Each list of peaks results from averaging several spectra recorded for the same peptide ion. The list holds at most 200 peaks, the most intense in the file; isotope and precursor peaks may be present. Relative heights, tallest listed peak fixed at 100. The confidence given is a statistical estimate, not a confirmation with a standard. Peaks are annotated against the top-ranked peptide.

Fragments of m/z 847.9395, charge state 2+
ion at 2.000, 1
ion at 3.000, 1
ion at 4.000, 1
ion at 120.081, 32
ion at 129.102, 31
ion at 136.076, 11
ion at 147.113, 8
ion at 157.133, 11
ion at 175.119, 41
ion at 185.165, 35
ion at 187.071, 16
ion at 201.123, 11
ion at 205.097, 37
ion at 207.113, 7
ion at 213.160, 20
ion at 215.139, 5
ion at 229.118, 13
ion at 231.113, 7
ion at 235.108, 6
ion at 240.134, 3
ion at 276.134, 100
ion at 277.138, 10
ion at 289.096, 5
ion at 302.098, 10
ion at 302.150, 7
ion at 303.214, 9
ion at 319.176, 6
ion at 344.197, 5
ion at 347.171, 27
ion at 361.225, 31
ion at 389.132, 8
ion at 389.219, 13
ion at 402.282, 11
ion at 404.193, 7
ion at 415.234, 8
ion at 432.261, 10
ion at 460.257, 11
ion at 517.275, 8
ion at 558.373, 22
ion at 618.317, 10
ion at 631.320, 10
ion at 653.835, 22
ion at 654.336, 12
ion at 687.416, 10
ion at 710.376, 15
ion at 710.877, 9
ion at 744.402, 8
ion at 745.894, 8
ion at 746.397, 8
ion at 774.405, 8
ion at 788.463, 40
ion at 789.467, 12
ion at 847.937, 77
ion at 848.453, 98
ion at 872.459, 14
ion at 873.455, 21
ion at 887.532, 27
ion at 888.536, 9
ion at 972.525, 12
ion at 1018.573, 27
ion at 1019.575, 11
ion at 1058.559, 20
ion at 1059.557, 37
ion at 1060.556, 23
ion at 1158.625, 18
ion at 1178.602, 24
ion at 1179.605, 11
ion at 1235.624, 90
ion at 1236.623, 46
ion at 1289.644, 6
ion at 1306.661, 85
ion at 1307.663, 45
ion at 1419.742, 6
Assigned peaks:
175.119 → y1 +R
303.214 → y2 +K
402.282 → y3 +V
558.373 → y5 +GV
687.416 → y6 +E
788.463 → y7 +T
887.532 → y8 +V
1018.573 → y9 +M
1178.602 → y10 +C[Carbamidomethyl]
1235.624 → y11 +G
618.317 → y11(2+)
1306.661 → y12 +A
653.835 → y12(2+)
1419.742 → y13 +I
710.376 → y13(2+)
745.894 → y14(2+) +A
774.405 → y15(2+) +G
205.097 → b2 +FG
276.134 → b3 +A
389.219 → b4 +I
460.257 → b5 +A
517.275 → b6 +G
1289.644 → y12-NH3
361.225 → a4
432.261 → a5
847.937 → precursor(2+)
187.071 → EG internal
201.123 → VT internal
231.113 → MV internal
289.096 → AGC[Carbamidomethyl] internal
120.081 → imm(F)
277.138 → b3 isotope
654.336 → y12(2+) isotope
710.877 → y13(2+) isotope
746.397 → y14(2+) isotope
789.467 → y7 isotope
848.453 → precursor(2+) isotope
888.536 → y8 isotope
1019.575 → y9 isotope
1179.605 → y10 isotope
1236.623 → y11 isotope
1307.663 → y12 isotope
Leading candidate: FGAIAGC[Carbamidomethyl]MVTEGVVKR
Reliability: very high
Theoretical neutral mass: 1693.8644 Da | Matched intensity: 74% | Stretches of unproven order: G12-V13

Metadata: Material from Escherichia coli was analysed. Fragment ions were generated by HCD.